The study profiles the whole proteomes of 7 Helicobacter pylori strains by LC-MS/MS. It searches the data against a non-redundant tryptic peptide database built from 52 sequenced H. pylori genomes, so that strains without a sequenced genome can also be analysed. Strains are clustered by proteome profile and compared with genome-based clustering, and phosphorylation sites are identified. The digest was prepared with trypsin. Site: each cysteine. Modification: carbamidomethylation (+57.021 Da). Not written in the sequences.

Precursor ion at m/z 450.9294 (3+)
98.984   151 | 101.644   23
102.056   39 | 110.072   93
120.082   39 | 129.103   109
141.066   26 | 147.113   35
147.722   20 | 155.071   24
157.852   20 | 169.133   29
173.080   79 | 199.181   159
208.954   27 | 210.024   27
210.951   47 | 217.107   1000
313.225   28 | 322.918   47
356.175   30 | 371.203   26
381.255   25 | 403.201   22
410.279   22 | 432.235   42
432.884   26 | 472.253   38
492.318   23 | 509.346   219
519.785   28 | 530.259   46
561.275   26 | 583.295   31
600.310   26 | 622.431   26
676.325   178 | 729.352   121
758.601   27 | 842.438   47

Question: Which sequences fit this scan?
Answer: KIAPVIEQTSHK (secure)

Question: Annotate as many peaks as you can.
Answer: y1 = 147.113 | y3 = 371.203 | y4 = 472.253 | y5 = 600.310 | y6 = 729.352 | y7 = 842.438 | y9^2 = 519.785 | b3 = 313.225 | b4 = 410.279 | b5 = 509.346 | b6 = 622.431 | y1-H2O = 129.103 | y6-H2O^2 = 356.175 | b5-NH3 = 492.318 | imm E = 102.056 | imm H = 110.072

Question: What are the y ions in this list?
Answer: y1, y3, y4, y5, y6, y7 and y9.

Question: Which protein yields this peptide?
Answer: Beta sliding clamp (dnaN, O25242, Helicobacter pylori), residues 140 to 151.